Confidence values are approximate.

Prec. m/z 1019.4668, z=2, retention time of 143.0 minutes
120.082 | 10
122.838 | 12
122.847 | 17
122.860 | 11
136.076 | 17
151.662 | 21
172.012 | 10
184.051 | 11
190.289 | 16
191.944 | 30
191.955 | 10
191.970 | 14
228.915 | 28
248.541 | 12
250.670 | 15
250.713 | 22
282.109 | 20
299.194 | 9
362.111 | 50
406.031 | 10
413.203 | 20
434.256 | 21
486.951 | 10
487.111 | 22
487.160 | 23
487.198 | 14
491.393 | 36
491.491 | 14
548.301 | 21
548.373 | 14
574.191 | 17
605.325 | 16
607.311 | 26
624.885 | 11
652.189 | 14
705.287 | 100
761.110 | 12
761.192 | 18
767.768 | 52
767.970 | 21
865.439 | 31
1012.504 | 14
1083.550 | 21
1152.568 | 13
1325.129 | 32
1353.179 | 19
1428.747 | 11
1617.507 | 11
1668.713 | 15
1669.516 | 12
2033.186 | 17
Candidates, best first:
  [TMTpro]-ENGPYFASYPPS[Phospho]PDL (confident)
Precursor error: +4.8 ppm | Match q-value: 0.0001 | Protein match: Ganglioside-induced differentiation-associated protein 2 (Gdap2, Q9DBL2) | Species: Mus musculus | Measured neutral mass: 2036.919 Da | Stretches of unproven order: P4-Y5, S8-Y9, P10-L15
Assignments:
705.287: y6
362.111: int. PPS[Phospho]
865.439: b5
607.311: y6-H3PO4
548.301: b2
1083.550: b7
434.256: b1
413.203: y4-H3PO4
136.076: imm. Y
574.191: int. PPS[Phospho]PD
605.325: b3
1012.504: b6
1152.568: b8-H2O
120.082: imm. F

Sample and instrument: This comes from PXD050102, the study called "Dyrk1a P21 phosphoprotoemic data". Organism of origin: Mus musculus. Sample details: material: whole brain; time: postnatal day 21; extract: phosphopeptide immunoaffinity enrichment. Proteolysis: trypsin. Tandem mass spectra were obtained on Orbitrap Fusion by means of HCD fragmentation.